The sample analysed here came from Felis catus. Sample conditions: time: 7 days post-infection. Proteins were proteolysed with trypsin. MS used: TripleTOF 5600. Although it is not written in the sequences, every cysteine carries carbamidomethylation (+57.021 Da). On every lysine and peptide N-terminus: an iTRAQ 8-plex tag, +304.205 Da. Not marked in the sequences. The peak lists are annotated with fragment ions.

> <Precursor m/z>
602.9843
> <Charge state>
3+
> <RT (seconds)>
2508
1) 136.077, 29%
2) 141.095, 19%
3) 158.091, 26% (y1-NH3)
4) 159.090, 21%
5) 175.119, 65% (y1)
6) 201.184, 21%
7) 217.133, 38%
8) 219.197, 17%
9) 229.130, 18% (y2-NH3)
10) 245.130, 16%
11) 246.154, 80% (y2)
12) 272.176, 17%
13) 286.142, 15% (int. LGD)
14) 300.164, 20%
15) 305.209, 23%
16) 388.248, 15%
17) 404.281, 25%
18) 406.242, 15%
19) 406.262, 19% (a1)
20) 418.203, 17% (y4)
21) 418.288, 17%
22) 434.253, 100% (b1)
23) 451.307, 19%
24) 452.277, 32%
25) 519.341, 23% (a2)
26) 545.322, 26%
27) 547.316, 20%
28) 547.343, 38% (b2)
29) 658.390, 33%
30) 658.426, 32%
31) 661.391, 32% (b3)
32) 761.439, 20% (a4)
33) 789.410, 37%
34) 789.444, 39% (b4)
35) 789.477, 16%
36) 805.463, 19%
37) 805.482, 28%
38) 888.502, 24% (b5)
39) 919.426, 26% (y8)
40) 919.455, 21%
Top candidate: ELNQVMEQLGDAR, probability 0.99
Calculated mass: 1805.9249 Da | Explained intensity: 48% | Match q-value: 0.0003 | Source protein: Structural maintenance of chromosomes protein (SMC1A, A0ABI7W7H7) | Protein positions: 504-516 | Organism: Felis catus | Measured neutral mass: 1805.931 Da